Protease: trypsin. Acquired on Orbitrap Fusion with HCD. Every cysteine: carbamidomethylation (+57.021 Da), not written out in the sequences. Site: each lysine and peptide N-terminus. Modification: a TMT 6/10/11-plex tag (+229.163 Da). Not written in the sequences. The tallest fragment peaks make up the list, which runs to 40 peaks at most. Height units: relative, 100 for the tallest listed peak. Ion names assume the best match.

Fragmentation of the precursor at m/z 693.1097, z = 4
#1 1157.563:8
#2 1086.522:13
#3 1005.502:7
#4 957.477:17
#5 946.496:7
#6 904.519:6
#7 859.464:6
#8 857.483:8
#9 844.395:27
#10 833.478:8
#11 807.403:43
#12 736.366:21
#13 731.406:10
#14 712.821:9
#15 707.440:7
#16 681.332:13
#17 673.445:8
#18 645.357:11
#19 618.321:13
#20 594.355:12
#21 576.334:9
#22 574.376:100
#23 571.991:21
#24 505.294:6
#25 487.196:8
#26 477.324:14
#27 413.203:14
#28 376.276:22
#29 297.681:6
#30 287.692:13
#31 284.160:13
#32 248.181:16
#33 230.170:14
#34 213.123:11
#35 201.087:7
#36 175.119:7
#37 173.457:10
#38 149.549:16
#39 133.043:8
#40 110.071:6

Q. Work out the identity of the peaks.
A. y1 +K = 376.276; y2 +T = 477.324; y3 +P = 574.376; y3 2+ = 287.692; y4 +V = 673.445; y5 +C = 833.478; y6 +A = 904.519; b3 +FGA = 505.294; b4 +A = 576.334; b5 +C = 736.366; b6 +A = 807.403; b8 +PT = 1005.502; PTCQ internal = 487.196; imm. C(cam) = 133.043; intact tag = 230.170

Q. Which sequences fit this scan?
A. FGAACAPTCQMLATGVACVPTK
Probability: 0.90

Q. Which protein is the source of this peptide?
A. Mucin-6 (MUC6, Q6W4X9), residues 781 to 802.

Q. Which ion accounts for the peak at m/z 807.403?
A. Ion b6 is the peak at m/z 807.403: the first 6 residues (FGAACA), charge 1+.

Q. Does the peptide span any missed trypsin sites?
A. None were missed.